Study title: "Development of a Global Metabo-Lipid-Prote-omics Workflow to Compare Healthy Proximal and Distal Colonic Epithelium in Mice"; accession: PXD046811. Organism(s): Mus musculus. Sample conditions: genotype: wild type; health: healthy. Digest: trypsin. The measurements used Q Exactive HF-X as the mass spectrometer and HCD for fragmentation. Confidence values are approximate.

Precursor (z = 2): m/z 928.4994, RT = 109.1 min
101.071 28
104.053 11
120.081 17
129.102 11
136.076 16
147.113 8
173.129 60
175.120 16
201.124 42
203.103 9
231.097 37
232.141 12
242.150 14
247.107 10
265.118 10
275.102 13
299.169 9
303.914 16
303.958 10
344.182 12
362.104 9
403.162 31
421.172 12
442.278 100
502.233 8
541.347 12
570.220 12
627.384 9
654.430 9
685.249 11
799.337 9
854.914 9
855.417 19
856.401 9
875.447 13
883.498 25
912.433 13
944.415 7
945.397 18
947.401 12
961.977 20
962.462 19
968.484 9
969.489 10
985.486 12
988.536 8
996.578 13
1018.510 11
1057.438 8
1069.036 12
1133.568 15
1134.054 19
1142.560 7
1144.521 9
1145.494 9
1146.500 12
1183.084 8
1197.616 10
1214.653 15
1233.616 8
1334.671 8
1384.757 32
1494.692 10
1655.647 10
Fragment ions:
m/z 175.120: y1
m/z 232.141: y2
m/z 442.278: y4
m/z 541.347: y5
m/z 654.430: y6
m/z 883.498: y8
m/z 996.578: y9
m/z 1214.653: y10
m/z 1384.757: y12
m/z 231.097: b2
m/z 344.182: b3
m/z 1197.616: y10-NH3
m/z 203.103: a2
m/z 299.169: internal-LQG
m/z 101.071: Q immonium
Likeliest peptide: TELQGLW(diox)INDIVPIGR
Estimated confidence: 90%
Calculated mass: 1854.9840 Da | Precursor mass error: +0.2 ppm | Backbone bonds with an ion: 11 of 15 | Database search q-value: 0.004 | Protein: Gasdermin-C2 (Gsdmc2, Q2KHK6) | Neutral mass: 1854.984 Da